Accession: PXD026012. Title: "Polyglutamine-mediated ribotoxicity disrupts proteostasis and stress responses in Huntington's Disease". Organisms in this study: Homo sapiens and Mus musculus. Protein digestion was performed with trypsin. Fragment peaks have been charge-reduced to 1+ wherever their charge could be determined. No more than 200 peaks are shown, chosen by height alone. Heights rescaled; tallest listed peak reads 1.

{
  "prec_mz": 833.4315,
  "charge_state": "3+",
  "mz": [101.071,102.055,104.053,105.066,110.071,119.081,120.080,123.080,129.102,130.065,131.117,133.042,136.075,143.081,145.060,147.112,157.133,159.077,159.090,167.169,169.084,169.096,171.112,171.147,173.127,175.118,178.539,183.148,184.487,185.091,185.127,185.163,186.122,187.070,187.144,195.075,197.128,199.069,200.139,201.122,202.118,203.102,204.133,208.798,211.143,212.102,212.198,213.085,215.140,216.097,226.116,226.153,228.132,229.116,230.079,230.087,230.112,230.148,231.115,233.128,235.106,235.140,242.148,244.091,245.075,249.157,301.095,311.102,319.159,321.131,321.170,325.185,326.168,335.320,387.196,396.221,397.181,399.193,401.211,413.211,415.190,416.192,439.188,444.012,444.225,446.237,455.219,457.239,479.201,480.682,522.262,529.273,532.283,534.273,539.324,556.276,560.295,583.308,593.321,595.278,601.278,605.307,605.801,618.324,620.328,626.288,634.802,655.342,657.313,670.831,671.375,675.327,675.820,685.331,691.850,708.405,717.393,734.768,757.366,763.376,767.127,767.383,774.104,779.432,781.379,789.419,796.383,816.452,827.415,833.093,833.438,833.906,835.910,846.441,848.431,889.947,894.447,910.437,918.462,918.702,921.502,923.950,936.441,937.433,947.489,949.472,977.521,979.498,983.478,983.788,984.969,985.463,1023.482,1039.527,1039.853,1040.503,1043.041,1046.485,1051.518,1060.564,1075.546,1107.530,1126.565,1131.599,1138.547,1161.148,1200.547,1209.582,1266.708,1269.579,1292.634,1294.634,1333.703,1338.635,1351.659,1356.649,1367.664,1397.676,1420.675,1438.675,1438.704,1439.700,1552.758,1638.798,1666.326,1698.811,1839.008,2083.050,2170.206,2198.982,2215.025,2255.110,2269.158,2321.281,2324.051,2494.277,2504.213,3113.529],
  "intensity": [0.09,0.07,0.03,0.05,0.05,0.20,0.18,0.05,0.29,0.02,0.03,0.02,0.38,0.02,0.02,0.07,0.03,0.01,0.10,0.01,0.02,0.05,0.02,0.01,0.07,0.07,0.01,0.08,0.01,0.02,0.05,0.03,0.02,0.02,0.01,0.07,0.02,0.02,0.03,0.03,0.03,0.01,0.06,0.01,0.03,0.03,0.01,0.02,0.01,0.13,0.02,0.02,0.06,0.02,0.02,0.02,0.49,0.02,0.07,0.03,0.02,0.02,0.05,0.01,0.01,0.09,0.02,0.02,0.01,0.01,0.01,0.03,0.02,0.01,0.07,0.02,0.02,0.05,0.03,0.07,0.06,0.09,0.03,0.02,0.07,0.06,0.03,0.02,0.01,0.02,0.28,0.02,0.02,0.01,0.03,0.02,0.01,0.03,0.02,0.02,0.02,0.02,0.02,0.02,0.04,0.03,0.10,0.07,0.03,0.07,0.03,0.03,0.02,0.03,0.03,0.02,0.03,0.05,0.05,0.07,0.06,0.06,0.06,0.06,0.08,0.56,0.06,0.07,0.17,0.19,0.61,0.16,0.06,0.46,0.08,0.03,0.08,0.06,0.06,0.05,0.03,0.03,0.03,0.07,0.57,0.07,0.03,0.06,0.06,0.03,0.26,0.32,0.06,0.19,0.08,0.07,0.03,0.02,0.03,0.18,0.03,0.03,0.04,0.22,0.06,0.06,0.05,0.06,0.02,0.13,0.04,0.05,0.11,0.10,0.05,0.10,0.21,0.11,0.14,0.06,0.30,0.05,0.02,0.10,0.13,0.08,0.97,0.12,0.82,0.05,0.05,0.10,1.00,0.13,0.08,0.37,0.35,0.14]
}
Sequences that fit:
* TQWEDPRLQNVAITGPAVPYSR (99%)
Modifications: none
Error: +0.5 ppm
Share of listed intensity explained: 41%
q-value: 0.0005
Protein: E3 ubiquitin-protein ligase NEDD4 (Nedd4, P46935)
Protein positions: 486-507
Neutral mass: 2497.273 Da
Order not shown by the fragments: T1-Q2, P6-N10, P16-V18, P19-S21
Ions assigned: 2269.158 -> y20 | 1839.008 -> y17 | 947.489 -> y9 | 789.419 -> y7 | 230.112 -> b2 | 846.441 -> y8 | 136.075 -> Y immonium | 1438.704 -> b12 | 522.262 -> y4 | 1131.599 -> y11 | 1367.664 -> b11 | 1060.564 -> y10 | 827.415 -> precursor-H2O^3 | 1420.675 -> b12-H2O | 634.802 -> b10^2 | 159.090 -> W immonium | 101.071 -> Q immonium | 416.192 -> b3 | 231.115 -> b2 13C | 175.118 -> y1 | 413.211 -> QNVA internal | 102.055 -> E immonium | 767.383 -> b13-H2O^2 | 185.127 -> AI internal | 169.096 -> PA internal | 1439.700 -> b12 13C | 242.148 -> LQ internal | 1126.565 -> y20-NH3^2 | 977.521 -> y18^2 | 202.118 -> a2 | 325.185 -> GPAV internal | 626.288 -> b10-NH3^2 | 157.133 -> AI-CO internal | 212.102 -> b2-H2O | 675.327 -> b11-H2O^2 | 675.820 -> b11-NH3^2 | 197.128 -> VP internal | 226.116 -> GPA internal | 213.085 -> b2-NH3 | 171.112 -> VA internal | 187.144 -> IT-CO internal | 245.075 -> ED internal | 159.077 -> TG internal | 215.140 -> IT internal